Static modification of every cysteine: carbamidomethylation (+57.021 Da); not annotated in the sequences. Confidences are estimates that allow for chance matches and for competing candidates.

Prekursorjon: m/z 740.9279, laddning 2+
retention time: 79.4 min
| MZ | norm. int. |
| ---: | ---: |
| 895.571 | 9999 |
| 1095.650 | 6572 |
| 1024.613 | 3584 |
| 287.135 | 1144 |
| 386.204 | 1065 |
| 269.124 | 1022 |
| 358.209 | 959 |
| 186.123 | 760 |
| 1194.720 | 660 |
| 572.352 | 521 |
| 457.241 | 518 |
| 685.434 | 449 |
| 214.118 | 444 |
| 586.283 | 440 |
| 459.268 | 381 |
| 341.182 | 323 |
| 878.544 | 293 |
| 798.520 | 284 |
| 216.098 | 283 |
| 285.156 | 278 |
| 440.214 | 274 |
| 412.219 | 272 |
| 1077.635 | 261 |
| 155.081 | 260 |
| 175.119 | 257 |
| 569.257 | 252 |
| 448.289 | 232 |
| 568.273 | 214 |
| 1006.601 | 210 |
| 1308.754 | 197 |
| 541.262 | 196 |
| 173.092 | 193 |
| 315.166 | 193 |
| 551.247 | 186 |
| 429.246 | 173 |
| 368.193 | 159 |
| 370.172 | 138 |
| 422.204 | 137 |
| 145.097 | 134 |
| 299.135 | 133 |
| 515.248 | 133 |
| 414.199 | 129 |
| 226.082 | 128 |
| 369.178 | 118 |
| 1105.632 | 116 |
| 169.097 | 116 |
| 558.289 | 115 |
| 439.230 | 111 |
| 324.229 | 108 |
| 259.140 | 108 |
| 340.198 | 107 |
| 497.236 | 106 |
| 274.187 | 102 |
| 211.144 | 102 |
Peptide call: ATNVAEPLLLNAVR
Probability: 99%
Alternative assignments: n/a
Mods: none | Molecular formula: C65H113N19O20 | Monoisotopic mass: 1479.8409 Da | Mass error: +0.2 ppm | Bonds covered: 11 of 13 | Taxon: Pisum sativum | Order not fixed by the main ion series: A1-T2, N11-A12
Fragment assignments:
mz,ion
145.10,a2+
155.08,b2-H2O+
173.09,b2+
175.12,y1+
186.12,internal NV-CO
211.14,internal PL
214.12,internal NV
216.10,internal TN
259.14,a3+
269.12,b3-H2O+
274.19,y2+
285.16,internal NVA
287.14,b3+
315.17,internal TNV
324.23,internal PLL
358.21,a4+
368.19,b4-H2O+
369.18,b4-NH3+
386.20,b4+
414.20,internal NVAE
429.25,a5+
439.23,b5-H2O+
440.21,b5-NH3+
448.29,y8++
457.24,b5+
459.27,y4+
558.29,a6+
568.27,b6-H2O+
569.26,b6-NH3+
572.35,y5+
586.28,b6+
685.43,y6+
798.52,y7+
878.54,y8-NH3+
895.57,y8+
1006.60,y9-H2O+
1024.61,y9+
1077.64,y10-H2O+
1095.65,y10+
1194.72,y11+
1308.75,y12+

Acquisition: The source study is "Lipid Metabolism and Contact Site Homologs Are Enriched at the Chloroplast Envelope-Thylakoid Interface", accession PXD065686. The sample derives from Lathyrus oleraceus. Sample conditions: material: chloroplast membrane fraction; extract: sucrose gradient membrane fraction, in-gel tryptic digest. The protease here was trypsin. Acquisition was done on Orbitrap Eclipse.